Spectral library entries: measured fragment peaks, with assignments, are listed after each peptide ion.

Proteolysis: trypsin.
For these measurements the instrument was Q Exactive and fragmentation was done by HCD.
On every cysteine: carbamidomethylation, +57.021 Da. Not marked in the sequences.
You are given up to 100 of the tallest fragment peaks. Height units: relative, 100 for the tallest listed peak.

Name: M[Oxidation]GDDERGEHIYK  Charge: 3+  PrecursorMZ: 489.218
'110.071' '53.92' [imm H]
'113.071' '5.79'
'115.087' '6.83'
'128.107' '6.85'
'129.102' '90.31' [y1-18]
'130.086' '55.80' [y1-17]
'133.061' '6.41'
'136.076' '57.41' [imm Y]
'141.066' '5.58' [b2-64]
'143.081' '14.57'
'147.113' '74.78' [y1]
'157.133' '6.28'
'158.093' '7.03'
'167.055' '11.07'
'171.076' '6.16'
'173.129' '12.04'
'175.118' '63.01'
'183.113' '6.03'
'185.128' '6.21'
'187.144' '25.04'
'197.129' '8.14'
'201.123' '8.78'
'213.086' '5.68'
'215.101' '10.78'
'215.138' '23.72'
'217.082' '8.92'
'230.113' '5.17'
'239.150' '7.15'
'240.133' '11.51'
'249.160' '7.42'
'258.145' '18.41'
'262.151' '25.18'
'271.177' '7.89'
'275.137' '7.19'
'276.120' '6.30'
'276.158' '16.53'
'286.175' '14.25'
'289.161' '6.87'
'291.142' '5.41'
'292.166' '11.70' [y2-18]
'305.141' '7.69'
'310.175' '66.37' [y2]
'361.683' '5.99'
'371.118' '23.66' [b4-64]
'377.203' '9.87'
'381.802' '8.83'
'393.690' '8.78'
'400.983' '16.51'
'418.994' '100.00'
'421.676' '7.69'
'423.262' '10.36' [y3]
'430.198' '5.55'
'434.680' '9.76'
'443.230' '7.16' [y7-17^2+]
'448.678' '15.35'
'452.865' '23.32'
'453.670' '14.86' [b8^2+]
'458.542' '7.86'
'462.210' '7.26'
'467.675' '12.52'
'467.883' '30.56' [precursor-64^3+]
'472.211' '6.35'
'472.285' '22.94'
'476.198' '40.09'
'480.678' '7.15'
'481.186' '5.25'
'481.684' '18.24'
'491.219' '8.18'
'505.225' '6.60'
'507.245' '6.96'
'507.763' '5.27' [y8-17^2+]
'508.199' '7.18'
'516.266' '37.87' [y8^2+]
'522.199' '7.43' [b9^2+]
'524.227' '5.23'
'532.742' '9.11'
'546.298' '38.13'
'546.739' '15.11'
'573.779' '12.60' [y9^2+]
'609.272' '16.37'
'631.298' '5.57' [y10^2+]
'646.314' '6.62'
'647.317' '9.03'
'659.801' '11.45' [y11^2+]
'660.303' '12.74' [y11^2+ isotope]
'661.324' '41.71'
'664.798' '20.52'
'694.361' '6.68'
'722.361' '9.30'
'762.370' '18.94'
'776.358' '16.25'
'825.311' '5.16'
'842.347' '11.85'
'859.387' '6.28'
'877.400' '69.34'
'896.344' '11.22'
'906.331' '13.81' [b8]
'979.384' '11.69' [b9-64]
'981.432' '5.34'
'1009.428' '5.42'
Estimated probability: 99%

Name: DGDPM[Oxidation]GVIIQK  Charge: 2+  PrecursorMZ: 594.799
'110.071' '4.16'
'115.086' '2.13'
'116.071' '2.76'
'120.081' '3.29'
'127.050' '4.25'
'129.067' '2.01'
'129.102' '20.87' [y1-18]
'130.086' '14.07' [y1-17]
'136.076' '4.80'
'143.118' '3.01'
'145.060' '8.73' [a2]
'147.113' '25.20' [y1]
'153.102' '7.64'
'159.076' '1.98'
'171.113' '3.84'
'173.055' '26.37' [b2]
'173.128' '2.84'
'175.119' '6.04'
'181.097' '8.47'
'184.071' '5.58'
'185.091' '2.21'
'185.164' '4.08'
'198.087' '8.34'
'201.125' '2.81'
'202.082' '13.76'
'208.730' '3.08'
'216.097' '8.01'
'228.059' '2.26'
'238.116' '2.97'
'239.094' '5.42'
'239.150' '2.98'
'240.094' '3.84'
'240.132' '7.89'
'242.149' '5.67'
'245.095' '22.14'
'255.144' '4.19'
'257.160' '14.73' [y2-18]
'258.144' '21.29' [y2-17]
'269.160' '2.65'
'270.072' '5.94' [b3-18]
'270.180' '5.17' [internal GVI]
'275.170' '17.48' [y2]
'279.133' '90.48'
'285.008' '8.51'
'287.007' '3.11'
'288.081' '15.01' [b3]
'297.155' '14.06'
'299.059' '6.43'
'299.139' '2.31'
'302.116' '4.76' [internal PM[Oxidation]G]
'309.191' '2.01'
'315.166' '14.99'
'319.144' '2.25'
'327.698' '2.82'
'337.187' '2.31'
'353.218' '2.59'
'355.069' '14.95'
'355.232' '2.48' [internal IIQ]
'357.067' '8.09'
'363.214' '1.94'
'373.187' '8.11'
'383.264' '2.03' [internal GVII]
'385.133' '2.88' [b4]
'388.254' '16.33' [y3]
'401.184' '17.14' [internal PM[Oxidation]GV]
'410.750' '2.18'
'412.751' '2.14'
'417.219' '2.24' [internal M[Oxidation]GVI]
'418.996' '2.18'
'419.262' '25.98' [y8-64^2+]
'438.156' '2.60'
'442.257' '2.38'
'442.748' '4.81' [y8-17^2+]
'450.271' '5.79'
'451.261' '100.00' [y8^2+]
'472.288' '5.19'
'486.273' '3.70'
'491.255' '3.54'
'501.339' '18.01' [y4]
'514.268' '20.59' [internal PM[Oxidation]GVI]
'530.297' '2.17'
'531.311' '2.39'
'563.354' '5.36'
'571.355' '2.27'
'599.359' '2.19'
'624.256' '2.78'
'627.354' '11.30' [internal PM[Oxidation]GVII]
'657.427' '31.76' [y6]
'672.403' '3.17'
'688.259' '7.56' [b7]
'691.406' '2.13'
'740.466' '8.24' [y7-64]
'743.435' '2.27'
'755.409' '5.23'
'765.391' '2.00'
'801.337' '4.21' [b8]
'804.466' '12.51' [y7]
'837.516' '13.12' [y8-64]
'842.509' '2.69'
'901.517' '16.76' [y8]
Estimated probability: 99%

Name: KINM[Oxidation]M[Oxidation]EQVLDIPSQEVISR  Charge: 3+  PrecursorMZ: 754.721
'110.072' '6.66'
'120.081' '3.88'
'129.102' '12.73'
'136.076' '8.22'
'147.113' '4.20'
'175.119' '8.39' [y1]
'185.092' '5.30' [internal PS]
'185.164' '2.32' [internal VL-28]
'187.144' '3.52'
'197.128' '2.50'
'201.123' '4.42' [internal IS]
'207.616' '2.77'
'207.639' '5.47'
'207.660' '5.27'
'213.159' '3.53' [internal VL]
'215.139' '3.48'
'223.155' '15.42'
'228.133' '3.89' [internal IN]
'229.118' '2.89' [internal LD]
'230.059' '12.04'
'251.150' '21.24'
'258.055' '11.35'
'258.106' '3.48' [internal EQ]
'262.149' '5.33' [y2]
'313.150' '2.48' [internal PSQ]
'328.150' '16.72'
'328.186' '3.93' [internal VLD]
'328.224' '3.59'
'364.296' '2.21'
'375.235' '2.59' [y3]
'376.175' '2.85'
'387.098' '3.05'
'390.175' '4.46' [b6^2+]
'398.688' '6.60'
'422.208' '2.25'
'442.191' '3.25' [internal PSQE]
'454.204' '6.20' [b7^2+]
'458.249' '20.75' [y8^2+]
'474.303' '6.20' [y4]
'501.142' '2.72'
'503.738' '11.66' [b8^2+]
'514.805' '2.47'
'541.251' '2.85'
'603.344' '4.23' [y5]
'630.322' '5.05'
'662.448' '2.76'
'720.859' '2.92'
'731.395' '6.46' [y6]
'732.378' '2.73'
'744.353' '3.74'
'745.360' '4.26'
'779.344' '5.05' [b6]
'818.440' '15.59' [y7]
'828.412' '2.80'
'835.421' '2.32'
'843.402' '3.20' [b7-64]
'860.394' '4.10'
'897.478' '4.87' [y8-18]
'907.397' '22.05' [b7]
'915.487' '100.00' [y8]
'941.461' '2.84'
'941.954' '4.07'
'961.463' '2.64'
'978.486' '2.74'
'990.522' '4.49'
'1006.462' '16.83' [b8]
'1028.566' '7.36' [y9]
'1120.501' '3.37'
'1121.491' '2.65'
'1143.597' '12.00' [y10]
'1170.575' '9.26' [b10-64]
'1233.562' '4.58'
'1234.581' '18.08' [b10]
'1250.560' '2.95'
'1251.537' '3.18'
'1256.670' '3.34' [y11]
'1259.639' '26.05'
'1431.462' '2.37'
Estimated probability: 99%